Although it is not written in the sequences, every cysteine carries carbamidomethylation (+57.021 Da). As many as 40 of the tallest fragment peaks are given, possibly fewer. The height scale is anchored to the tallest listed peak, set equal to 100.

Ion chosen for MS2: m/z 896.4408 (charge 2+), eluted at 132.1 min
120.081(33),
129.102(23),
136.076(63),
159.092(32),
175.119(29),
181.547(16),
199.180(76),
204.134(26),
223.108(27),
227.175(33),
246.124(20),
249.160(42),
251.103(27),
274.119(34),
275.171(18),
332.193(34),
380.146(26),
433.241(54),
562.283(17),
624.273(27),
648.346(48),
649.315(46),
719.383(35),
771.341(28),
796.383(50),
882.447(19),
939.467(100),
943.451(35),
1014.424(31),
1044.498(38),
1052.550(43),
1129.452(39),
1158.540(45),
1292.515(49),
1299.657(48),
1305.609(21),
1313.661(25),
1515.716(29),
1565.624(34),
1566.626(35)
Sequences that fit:
1. YLN[+0.9840]SGGFIGYAPYVNR: secure, 98%
Elemental formula: C84H118N20O24; Monoisotopic mass: 1790.8628 Da; Explained intensity: 32%; Source protein: Procollagen-lysine,2-oxoglutarate 5-dioxygenase 2 (PLOD2, O00469); Protein positions: 163-178; Species: Homo sapiens; Residues the ladder does not order: Y1-L2, N3-S4, G5-F7, P12-N15
Peaks accounted for:
- 120.081: Imm-F
- 136.076: Imm-Y
- 175.119: y1
- 249.160: a2
- 648.346: y5
- 719.383: y6
- 882.447: y7
- 939.467: y8
- 1052.550: y9
- 1313.661: y12
- 1515.716: y14

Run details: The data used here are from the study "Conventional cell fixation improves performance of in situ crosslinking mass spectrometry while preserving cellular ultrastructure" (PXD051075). The study covers Escherichia coli and Homo sapiens. The sample: strain: A549; material: cells; treatment: no fixation; dose: 1 mM labeling reagent; time: 30 min labeling; medium: Ham's F-12K with 10% FBS. Peptides were produced with trypsin as the protease. The spectra come from Orbitrap Eclipse, and fragmentation was by HCD.